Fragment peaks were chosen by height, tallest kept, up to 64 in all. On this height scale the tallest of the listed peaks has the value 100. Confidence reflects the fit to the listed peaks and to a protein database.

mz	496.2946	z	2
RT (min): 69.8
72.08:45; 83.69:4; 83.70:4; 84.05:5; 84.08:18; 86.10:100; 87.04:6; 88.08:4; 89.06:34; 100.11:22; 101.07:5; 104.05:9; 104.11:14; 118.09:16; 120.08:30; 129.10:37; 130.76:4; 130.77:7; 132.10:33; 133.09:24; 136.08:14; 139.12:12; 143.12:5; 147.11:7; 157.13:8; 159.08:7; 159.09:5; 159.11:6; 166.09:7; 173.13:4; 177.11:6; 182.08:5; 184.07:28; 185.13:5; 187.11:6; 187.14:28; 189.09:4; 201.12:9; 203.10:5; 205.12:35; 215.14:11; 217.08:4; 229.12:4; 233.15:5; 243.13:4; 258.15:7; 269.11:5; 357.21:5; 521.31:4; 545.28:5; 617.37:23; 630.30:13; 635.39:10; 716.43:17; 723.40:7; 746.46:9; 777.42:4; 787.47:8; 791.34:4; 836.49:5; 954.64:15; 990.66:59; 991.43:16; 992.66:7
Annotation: 118.09 (y1 +V), 205.12 (y2 +S), 258.15 (b2 +KE), 617.37 (b5 +FLV), 716.43 (b6 +V), 787.47 (b7 +A), 187.11 (y2-H2O), 357.21 (y4-H2O), 72.08 (imm(V)), 84.05 (imm(E-H2O)), 84.08 (imm(K-NH3)), 86.10 (imm(L/I)), 120.08 (imm(F))
What it could be: {"KEFLVVASV": "very high, 99%"}
Molecular formula: C47H78N10O13 | Mass error: -0.3 ppm | Bonds covered: 5 of 8 | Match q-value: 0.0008 | From protein: Nck-associated protein 1-like (NCKAP1L, P55160) | Observed mass: 990.575 Da

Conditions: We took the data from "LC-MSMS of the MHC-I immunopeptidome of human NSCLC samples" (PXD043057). The origin of the sample is Homo sapiens. Conditions of this sample: material: lung tumor tissue; clinical group: non-small cell lung carcinoma; extract: MHC class I immunoprecipitation (W6/32), eluted peptides. Take into account that no protease digestion was applied to these peptides. MS/MS acquired on orbitrap.